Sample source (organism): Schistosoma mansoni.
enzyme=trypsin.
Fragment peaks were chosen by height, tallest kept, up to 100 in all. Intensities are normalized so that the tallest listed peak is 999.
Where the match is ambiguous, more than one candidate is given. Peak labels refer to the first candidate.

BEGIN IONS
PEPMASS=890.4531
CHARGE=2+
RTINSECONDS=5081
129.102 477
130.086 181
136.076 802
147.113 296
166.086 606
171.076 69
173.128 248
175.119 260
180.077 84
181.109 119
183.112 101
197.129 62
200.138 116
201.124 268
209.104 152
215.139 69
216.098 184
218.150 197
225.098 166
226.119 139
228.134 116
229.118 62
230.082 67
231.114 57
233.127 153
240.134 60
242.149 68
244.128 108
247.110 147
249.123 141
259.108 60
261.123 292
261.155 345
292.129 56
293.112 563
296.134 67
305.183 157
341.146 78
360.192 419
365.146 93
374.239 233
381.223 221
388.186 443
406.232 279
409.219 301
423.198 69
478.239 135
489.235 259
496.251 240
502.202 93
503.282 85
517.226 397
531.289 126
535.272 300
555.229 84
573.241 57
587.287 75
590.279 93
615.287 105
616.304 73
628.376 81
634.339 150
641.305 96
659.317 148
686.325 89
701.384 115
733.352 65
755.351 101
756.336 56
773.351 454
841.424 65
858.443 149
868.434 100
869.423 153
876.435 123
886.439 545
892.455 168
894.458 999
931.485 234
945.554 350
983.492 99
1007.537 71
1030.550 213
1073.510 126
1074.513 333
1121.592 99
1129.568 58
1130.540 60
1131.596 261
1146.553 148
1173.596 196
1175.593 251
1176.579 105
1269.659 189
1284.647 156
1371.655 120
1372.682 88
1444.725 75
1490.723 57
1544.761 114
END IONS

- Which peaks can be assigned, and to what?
  y1 (147.113) | y2 (218.150) | y3 (305.183) | y4 (406.232) | y5 (535.272) | y6 (634.339) | y8 (894.458) | y9 (1007.537) | y10 (1121.592) | y11 (1284.647) | b2 (201.124) | b4 (409.219) | b5 (496.251) | b6 (659.317) | b7 (773.351) | b8 (886.439) | b9 (983.492) | b10 (1146.553) | y1-H2O (129.102) | y1-NH3 (130.086) | y2-H2O (200.138) | y8-H2O (876.435) | y13-H2O (1490.723) | b2-H2O (183.112) | b5-H2O (478.239) | b6-H2O (641.305) | b7-H2O (755.351) | b7-NH3 (756.336) | b8-H2O (868.434) | b8-NH3 (869.423) | a2 (173.128) | a4 (381.223) | a8 (858.443) | internal AHS (296.134) | internal PYV (360.192) | internal SYN (365.146) | internal PYVE (489.235) | internal HSYN (502.202) | internal PYVET (590.279) | immonium Y (136.076)

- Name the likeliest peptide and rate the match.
  #1 SLAHSYNIPYVETSAK: 99%

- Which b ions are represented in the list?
  b2, b4, b5, b6, b7, b8, b9 and b10.

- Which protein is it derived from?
  small monomeric GTPase (Smras1, Q26560), residues 132 to 147; it is shared, with other genes numbering 1.

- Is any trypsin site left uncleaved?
  It has none.

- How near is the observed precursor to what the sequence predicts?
  From the calculated m/z, 890.4492, an error of +4.3 ppm follows.